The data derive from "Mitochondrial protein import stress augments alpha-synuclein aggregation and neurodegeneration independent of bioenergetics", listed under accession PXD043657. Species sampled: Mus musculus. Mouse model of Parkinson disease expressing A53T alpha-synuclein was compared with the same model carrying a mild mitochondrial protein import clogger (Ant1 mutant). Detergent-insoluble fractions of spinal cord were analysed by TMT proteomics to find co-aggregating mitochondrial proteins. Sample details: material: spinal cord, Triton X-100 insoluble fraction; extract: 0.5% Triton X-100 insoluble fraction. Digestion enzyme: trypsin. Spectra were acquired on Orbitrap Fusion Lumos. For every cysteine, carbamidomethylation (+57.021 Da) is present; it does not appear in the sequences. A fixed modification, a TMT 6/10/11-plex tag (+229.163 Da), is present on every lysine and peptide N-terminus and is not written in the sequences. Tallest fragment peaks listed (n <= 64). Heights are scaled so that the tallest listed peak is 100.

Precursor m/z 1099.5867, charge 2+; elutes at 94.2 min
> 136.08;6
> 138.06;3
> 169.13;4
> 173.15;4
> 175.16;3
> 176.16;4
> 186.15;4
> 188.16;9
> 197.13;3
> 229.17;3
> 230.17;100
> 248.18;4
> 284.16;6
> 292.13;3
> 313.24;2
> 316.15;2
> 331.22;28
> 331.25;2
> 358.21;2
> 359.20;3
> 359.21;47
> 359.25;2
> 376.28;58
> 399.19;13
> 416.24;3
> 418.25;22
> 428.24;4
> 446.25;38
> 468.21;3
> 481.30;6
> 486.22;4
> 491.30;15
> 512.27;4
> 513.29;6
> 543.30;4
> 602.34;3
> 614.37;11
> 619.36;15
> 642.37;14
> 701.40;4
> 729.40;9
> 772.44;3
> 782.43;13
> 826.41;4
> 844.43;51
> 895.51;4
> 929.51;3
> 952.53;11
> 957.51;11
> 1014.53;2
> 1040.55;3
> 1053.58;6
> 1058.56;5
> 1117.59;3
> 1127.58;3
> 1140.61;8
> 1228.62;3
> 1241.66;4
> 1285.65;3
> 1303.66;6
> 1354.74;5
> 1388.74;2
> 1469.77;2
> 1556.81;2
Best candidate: ESPVSDLTSTGLYQDK - 99%
Molecular formula: C90[13C]8H158N20[15N]2O34
Matched intensity: 89%
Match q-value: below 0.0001
Protein match: Microtubule-associated protein 1B (Map1b, P14873)
Location: 1437-1452
Organism: Mus musculus
Measured neutral mass: 2197.159 Da
Fragment assignments:
> 136.08;6 (Y immonium)
> 138.06;3 (?)
> 169.13;4 (int. PV-CO)
> 173.15;4 (?)
> 175.16;3 (?)
> 176.16;4 (?)
> 186.15;4 (?)
> 188.16;9 (?)
> 197.13;3 (int. PV)
> 229.17;3 (?)
> 230.17;100 (tag ion)
> 248.18;4 (?)
> 284.16;6 (int. SPV)
> 292.13;3 (int. YQ)
> 313.24;2 (?)
> 316.15;2 (int. SDL)
> 331.22;28 (a1+)
> 331.25;2 (?)
> 358.21;2 (?)
> 359.20;3 (int. STGL)
> 359.21;47 (b1+)
> 359.25;2 (y1-NH3+)
> 376.28;58 (y1+)
> 399.19;13 (int. PVSD)
> 416.24;3 (?)
> 418.25;22 (a2+)
> 428.24;4 (b2-H2O+)
> 446.25;38 (b2+)
> 468.21;3 (?)
> 481.30;6 (?)
> 486.22;4 (?)
> 491.30;15 (y2+)
> 512.27;4 (int. PVSDL)
> 513.29;6 (?)
> 543.30;4 (b3+)
> 602.34;3 (y3-NH3+)
> 614.37;11 (a4+)
> 619.36;15 (y3+)
> 642.37;14 (b4+)
> 701.40;4 (a5+)
> 729.40;9 (b5+)
> 772.44;3 (?)
> 782.43;13 (y4+)
> 826.41;4 (b6-H2O+)
> 844.43;51 (b6+)
> 895.51;4 (y5+)
> 929.51;3 (a7+)
> 952.53;11 (y6+)
> 957.51;11 (b7+)
> 1014.53;2 (?)
> 1040.55;3 (b8-H2O+)
> 1053.58;6 (y7+)
> 1058.56;5 (b8+)
> 1117.59;3 (?)
> 1127.58;3 (b9-H2O+)
> 1140.61;8 (y8+)
> 1228.62;3 (b10-H2O+)
> 1241.66;4 (y9+)
> 1285.65;3 (b11-H2O+)
> 1303.66;6 (b11+)
> 1354.74;5 (y10+)
> 1388.74;2 (?)
> 1469.77;2 (y11+)
> 1556.81;2 (y12+)